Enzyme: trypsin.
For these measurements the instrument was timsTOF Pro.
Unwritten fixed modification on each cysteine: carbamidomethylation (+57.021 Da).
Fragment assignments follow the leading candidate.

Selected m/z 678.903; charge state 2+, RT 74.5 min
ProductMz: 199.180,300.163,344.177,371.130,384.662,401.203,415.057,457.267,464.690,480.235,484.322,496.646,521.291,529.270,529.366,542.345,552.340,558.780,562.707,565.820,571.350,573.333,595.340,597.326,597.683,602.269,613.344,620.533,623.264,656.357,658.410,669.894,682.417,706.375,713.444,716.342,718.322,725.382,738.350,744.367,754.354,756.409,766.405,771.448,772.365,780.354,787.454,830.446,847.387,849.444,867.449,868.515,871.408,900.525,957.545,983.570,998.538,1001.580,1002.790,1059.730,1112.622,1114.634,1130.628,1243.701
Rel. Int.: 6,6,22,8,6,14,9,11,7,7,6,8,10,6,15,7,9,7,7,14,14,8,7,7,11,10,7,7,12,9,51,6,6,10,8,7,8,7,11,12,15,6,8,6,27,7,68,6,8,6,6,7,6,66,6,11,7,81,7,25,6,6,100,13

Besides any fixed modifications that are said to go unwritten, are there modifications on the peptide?
The answer is no.

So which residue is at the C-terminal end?
It is lysine (K).

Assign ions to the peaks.
529.37 (y_5), 658.41 (y_6), 787.45 (y_7), 900.53 (y_8), 1001.58 (y_9), 1130.63 (y_10), 565.82 (y_10²⁺), 1243.70 (y_11), 457.27 (b_4), 998.54 (b_9), 983.57 (y_9-H2O), 1112.62 (y_10-H2O), 613.34 (y_11-H2O²⁺), 552.34 (b_5-H2O), 867.45 (b_8-H2O), 199.18 (a_2), 669.89 (precursor-H2O²⁺)

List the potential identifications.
{"LLETLEEGIVLK": "99%"}

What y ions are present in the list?
y5, y6, y7, y8, y9, y10 and y11.